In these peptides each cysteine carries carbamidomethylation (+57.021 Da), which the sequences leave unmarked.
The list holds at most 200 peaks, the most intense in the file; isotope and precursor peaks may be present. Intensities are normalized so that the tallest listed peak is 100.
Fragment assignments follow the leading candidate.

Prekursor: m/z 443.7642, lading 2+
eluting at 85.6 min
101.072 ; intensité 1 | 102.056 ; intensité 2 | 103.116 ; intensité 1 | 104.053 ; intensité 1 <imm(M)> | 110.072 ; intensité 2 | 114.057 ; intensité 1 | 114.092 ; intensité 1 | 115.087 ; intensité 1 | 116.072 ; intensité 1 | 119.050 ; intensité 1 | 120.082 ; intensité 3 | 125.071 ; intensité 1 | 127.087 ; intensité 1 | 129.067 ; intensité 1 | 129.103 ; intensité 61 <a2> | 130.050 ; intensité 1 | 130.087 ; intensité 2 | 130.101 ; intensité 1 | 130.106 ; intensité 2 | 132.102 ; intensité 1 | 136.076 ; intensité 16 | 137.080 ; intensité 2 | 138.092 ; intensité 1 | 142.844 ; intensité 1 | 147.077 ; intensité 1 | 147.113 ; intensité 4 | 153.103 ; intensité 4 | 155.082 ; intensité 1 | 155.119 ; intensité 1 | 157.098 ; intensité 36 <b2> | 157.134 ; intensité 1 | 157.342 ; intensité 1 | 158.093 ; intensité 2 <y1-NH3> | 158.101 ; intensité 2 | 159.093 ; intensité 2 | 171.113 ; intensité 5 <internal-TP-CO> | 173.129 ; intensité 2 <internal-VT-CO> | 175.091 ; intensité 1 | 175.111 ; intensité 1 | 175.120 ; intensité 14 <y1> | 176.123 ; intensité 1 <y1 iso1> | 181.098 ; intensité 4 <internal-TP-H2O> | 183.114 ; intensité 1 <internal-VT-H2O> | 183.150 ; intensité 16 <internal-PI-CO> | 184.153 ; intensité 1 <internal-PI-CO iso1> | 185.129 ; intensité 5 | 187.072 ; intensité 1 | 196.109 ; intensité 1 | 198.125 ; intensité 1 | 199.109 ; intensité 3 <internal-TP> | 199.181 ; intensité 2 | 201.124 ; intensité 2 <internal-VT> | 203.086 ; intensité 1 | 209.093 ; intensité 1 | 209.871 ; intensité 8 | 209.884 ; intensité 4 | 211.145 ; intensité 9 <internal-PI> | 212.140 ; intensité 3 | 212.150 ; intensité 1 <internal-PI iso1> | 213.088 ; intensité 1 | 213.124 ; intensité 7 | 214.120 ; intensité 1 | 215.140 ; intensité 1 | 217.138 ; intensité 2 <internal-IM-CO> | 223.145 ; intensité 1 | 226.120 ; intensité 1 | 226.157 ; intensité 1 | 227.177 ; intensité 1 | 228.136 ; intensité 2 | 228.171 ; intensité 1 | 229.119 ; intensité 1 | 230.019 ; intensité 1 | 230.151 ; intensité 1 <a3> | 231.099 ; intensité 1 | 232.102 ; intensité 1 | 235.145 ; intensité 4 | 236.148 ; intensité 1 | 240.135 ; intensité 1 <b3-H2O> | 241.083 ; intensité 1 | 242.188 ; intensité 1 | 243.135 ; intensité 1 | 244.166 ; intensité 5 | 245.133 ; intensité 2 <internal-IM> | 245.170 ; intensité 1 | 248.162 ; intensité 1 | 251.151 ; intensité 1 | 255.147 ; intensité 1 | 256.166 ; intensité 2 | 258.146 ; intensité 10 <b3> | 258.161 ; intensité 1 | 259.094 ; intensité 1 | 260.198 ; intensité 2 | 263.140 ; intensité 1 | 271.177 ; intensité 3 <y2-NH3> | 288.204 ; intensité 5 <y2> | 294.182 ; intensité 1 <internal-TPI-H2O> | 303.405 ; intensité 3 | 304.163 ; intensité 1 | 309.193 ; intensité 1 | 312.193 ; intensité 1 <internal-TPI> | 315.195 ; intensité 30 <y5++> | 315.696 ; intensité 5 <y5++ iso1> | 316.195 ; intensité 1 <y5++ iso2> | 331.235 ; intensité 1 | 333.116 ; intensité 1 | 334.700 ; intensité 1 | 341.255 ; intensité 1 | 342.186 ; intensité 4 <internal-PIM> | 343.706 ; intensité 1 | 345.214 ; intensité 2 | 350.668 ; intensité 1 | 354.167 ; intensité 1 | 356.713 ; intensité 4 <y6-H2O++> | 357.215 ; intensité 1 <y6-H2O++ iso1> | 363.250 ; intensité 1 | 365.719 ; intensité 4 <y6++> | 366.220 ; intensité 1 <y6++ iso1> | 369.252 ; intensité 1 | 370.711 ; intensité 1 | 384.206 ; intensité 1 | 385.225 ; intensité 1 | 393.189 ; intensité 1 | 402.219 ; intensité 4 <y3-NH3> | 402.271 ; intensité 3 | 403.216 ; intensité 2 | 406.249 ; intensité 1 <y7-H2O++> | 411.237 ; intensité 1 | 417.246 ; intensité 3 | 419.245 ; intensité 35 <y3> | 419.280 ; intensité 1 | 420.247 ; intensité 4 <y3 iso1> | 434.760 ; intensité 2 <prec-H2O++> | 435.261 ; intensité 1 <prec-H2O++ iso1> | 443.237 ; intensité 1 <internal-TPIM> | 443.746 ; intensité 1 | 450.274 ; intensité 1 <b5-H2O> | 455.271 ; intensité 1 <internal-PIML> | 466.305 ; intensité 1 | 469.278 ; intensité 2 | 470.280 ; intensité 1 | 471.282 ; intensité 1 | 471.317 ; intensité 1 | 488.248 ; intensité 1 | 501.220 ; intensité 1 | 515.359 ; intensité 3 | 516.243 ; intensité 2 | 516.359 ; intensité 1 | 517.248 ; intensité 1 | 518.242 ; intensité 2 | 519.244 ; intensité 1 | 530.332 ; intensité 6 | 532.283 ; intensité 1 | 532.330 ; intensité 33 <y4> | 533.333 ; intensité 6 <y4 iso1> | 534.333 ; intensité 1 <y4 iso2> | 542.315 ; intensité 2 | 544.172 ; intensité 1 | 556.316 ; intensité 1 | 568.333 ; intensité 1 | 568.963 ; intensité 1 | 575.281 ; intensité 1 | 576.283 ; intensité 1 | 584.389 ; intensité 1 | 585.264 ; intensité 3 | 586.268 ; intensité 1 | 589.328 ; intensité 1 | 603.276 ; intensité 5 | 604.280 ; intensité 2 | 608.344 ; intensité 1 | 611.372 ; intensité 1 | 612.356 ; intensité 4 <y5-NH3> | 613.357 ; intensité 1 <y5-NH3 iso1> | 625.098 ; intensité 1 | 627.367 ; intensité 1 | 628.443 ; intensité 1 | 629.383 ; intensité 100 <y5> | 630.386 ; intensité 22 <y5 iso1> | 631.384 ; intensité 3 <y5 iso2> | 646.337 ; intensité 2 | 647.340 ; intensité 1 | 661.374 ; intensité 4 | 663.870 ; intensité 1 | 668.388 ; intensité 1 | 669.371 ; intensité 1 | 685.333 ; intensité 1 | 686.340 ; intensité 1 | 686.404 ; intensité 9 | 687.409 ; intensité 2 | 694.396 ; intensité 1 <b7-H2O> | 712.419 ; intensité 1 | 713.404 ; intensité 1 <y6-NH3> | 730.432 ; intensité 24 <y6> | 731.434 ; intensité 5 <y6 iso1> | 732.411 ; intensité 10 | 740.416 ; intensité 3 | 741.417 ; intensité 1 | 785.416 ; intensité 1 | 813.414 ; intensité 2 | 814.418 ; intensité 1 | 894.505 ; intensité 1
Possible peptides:
- GVTPIMLR (99%)
Mods: none | Elemental formula: C39H71N11O10S | Mass error: +3.6 ppm | Bond coverage: 6 of 7 | Residues the ladder does not order: G1-V2

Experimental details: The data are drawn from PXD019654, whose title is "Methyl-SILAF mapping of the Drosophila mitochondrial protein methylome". Taxonomy: Drosophila melanogaster. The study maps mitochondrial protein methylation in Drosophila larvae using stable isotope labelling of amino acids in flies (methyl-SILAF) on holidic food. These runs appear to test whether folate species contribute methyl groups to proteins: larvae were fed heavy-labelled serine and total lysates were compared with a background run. Proteins were subjected to digestion with trypsin. Fragmentation = HCD.